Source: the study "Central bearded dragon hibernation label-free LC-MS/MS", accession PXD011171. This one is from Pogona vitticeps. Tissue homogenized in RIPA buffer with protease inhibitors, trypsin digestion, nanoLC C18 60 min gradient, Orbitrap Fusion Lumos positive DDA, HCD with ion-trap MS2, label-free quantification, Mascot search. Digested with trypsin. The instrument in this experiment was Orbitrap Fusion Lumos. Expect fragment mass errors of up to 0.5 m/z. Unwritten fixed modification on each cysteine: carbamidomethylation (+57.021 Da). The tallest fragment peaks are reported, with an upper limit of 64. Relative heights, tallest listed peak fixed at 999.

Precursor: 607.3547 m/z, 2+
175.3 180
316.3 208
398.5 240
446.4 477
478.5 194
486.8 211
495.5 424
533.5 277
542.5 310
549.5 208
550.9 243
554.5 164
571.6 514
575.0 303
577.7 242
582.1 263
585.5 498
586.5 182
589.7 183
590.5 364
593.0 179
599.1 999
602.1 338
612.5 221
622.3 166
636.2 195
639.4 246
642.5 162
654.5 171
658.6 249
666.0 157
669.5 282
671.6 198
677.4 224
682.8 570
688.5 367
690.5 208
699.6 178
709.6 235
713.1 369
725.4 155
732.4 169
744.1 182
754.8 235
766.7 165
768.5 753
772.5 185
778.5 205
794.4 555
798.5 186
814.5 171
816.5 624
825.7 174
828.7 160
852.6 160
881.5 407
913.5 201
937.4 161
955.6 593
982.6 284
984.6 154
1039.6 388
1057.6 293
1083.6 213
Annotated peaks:
768.5 → b6
816.5 → y7
446.4 → y4
881.5 → b7
1039.6 → b9
688.5 → y6
982.6 → b8
639.4 → b5
550.9 → y9^2
1083.6 → y9-17
486.8 → y8^2
798.5 → y7-18
622.3 → b5-17
Candidates, best first:
#1 IQRQLEITGR | 0.99
Modifications: none
Chemical formula: C51H92N18O16
Calculated mass: 1212.6939 Da
Precursor mass error: +0.8 ppm
Bond coverage: 9 of 9
Precursor neutral mass: 1212.695 Da